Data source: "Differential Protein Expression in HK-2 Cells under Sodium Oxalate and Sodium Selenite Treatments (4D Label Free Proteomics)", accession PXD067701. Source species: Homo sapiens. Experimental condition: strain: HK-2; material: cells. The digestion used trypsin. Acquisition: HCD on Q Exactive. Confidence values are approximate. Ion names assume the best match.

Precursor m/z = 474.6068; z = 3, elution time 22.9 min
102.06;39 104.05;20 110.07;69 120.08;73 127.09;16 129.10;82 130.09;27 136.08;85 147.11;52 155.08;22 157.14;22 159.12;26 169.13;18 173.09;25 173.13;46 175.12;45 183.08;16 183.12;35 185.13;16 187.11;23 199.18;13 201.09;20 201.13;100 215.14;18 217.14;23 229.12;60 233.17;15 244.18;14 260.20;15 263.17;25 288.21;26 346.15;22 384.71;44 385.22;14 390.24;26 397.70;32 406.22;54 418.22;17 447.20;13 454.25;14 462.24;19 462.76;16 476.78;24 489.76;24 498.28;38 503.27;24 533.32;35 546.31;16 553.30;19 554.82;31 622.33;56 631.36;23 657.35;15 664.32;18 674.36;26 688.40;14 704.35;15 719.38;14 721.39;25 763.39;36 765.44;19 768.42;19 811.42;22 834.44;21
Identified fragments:
175.12 → y1 +R
503.27 → y4 +EAQ
674.36 → y5 +K(carb)
811.42 → y6 +H
406.22 → y6(2+)
462.76 → y7(2+) +I
498.28 → y8(2+) +A
554.82 → y9(2+) +L
201.09 → b2 +EA
397.70 → y6-NH3(2+)
454.25 → y7-NH3(2+)
489.76 → y8-NH3(2+)
546.31 → y9-NH3(2+)
183.08 → b2-H2O
102.06 → a1
173.09 → a2
110.07 → imm H
Interpretation: EAILAIHK(carb)EAQR
ID confidence: 85%
PTMs: carbamylation on K8 | Chemical formula: C61H104N20O19 | Theoretical neutral mass: 1420.7787 Da | Precursor error: +14.0 ppm | Share of listed intensity explained: 27% | Bond coverage: 8 of 11